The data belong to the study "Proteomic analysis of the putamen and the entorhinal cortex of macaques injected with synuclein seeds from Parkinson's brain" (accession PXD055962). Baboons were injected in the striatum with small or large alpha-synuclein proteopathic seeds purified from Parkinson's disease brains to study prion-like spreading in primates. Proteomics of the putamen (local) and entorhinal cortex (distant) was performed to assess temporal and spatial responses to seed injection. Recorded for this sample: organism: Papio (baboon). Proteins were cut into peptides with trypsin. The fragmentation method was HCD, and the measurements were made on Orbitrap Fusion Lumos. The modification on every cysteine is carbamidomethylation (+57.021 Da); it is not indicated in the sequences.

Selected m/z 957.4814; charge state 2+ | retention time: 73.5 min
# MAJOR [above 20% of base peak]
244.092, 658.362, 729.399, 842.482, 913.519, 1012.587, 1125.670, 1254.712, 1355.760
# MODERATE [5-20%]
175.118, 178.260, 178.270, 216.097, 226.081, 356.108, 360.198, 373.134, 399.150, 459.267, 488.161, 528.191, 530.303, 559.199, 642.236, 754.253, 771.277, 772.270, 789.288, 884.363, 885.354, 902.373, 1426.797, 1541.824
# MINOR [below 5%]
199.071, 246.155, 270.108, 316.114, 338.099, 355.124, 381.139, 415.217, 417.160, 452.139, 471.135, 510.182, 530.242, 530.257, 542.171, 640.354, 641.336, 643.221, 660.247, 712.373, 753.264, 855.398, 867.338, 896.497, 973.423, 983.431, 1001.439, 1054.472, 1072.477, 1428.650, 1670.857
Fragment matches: 175.118 (y1 +R); 246.155 (y2 +A); 360.198 (y3 +N); 459.267 (y4 +V); 530.303 (y5 +A); 658.362 (y6 +Q); 729.399 (y7 +A); 842.482 (y8 +L); 913.519 (y9 +A); 1012.587 (y10 +V); 1125.670 (y11 +L); 1254.712 (y12 +E); 1355.760 (y13 +T); 1426.797 (y14 +A); 1541.824 (y15 +D); 1670.857 (y16 +E); 244.092 (b2 +NE); 373.134 (b3 +E); 488.161 (b4 +D); 559.199 (b5 +A); 660.247 (b6 +T); 789.288 (b7 +E); 902.373 (b8 +L); 1001.439 (b9 +V); 1072.477 (b10 +A); 641.336 (y6-17); 712.373 (y7-17); 896.497 (y9-17); 226.081 (b2-18); 355.124 (b3-18); 356.108 (b3-17); 471.135 (b4-17); 542.171 (b5-17); 642.236 (b6-18); 643.221 (b6-17); 771.277 (b7-18); 884.363 (b8-18); 983.431 (b9-18); 1054.472 (b10-18); 216.097 (a2); 316.114 (internal-EDA); 415.217 (internal-ATEL); 417.160 (internal-EDAT)
Putative IDs: {"NEEDATELVALAQAVNAR": "99%"}
Modified residues: none
Explained intensity: 86%
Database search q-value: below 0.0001
Protein: Ubiquitin-like modifier-activating enzyme 1 (UBA1, A0A096N6N8)
Observed mass: 1912.948 Da